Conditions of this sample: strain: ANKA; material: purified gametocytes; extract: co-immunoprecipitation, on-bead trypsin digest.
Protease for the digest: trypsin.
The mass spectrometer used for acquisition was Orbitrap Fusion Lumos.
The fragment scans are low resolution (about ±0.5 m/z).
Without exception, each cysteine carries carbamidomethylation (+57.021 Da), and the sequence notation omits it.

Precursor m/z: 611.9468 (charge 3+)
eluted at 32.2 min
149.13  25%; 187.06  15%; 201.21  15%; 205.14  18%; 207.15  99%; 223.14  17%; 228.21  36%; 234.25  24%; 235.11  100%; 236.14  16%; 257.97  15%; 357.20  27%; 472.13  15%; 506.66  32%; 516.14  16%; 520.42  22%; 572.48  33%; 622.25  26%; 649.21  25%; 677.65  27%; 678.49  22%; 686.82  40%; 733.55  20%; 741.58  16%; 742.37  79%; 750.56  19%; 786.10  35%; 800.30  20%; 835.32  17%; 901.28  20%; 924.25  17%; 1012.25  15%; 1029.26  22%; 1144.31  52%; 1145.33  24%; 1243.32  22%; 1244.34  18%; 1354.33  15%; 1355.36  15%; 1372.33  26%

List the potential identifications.
1. YAVQEVDQDHEQGTSK (confident, 99%)

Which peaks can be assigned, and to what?
207.15,a(2)
234.25,y(2)
235.11,b(2)
572.48,y(10)(2+)
622.25,y(11)(2+)
649.21,y(6)
677.65,y(12)-18(2+)
686.82,y(12)(2+)
750.56,b(13)(2+) or y(13)(2+)
786.10,y(7)
800.30,y(14)(2+)
835.32,b(15)-18(2+)
901.28,y(8)
1012.25,y(9)-17
1029.26,y(9)
1144.31,y(10)
1145.33,y(10) 13C
1243.32,y(11)
1244.34,y(11) 13C
1355.36,y(12)-17
1372.33,y(12)

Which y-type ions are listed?
y2, y6, y7, y8, y9, y10, y11, y12 and y14.

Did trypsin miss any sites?
No missed cleavages.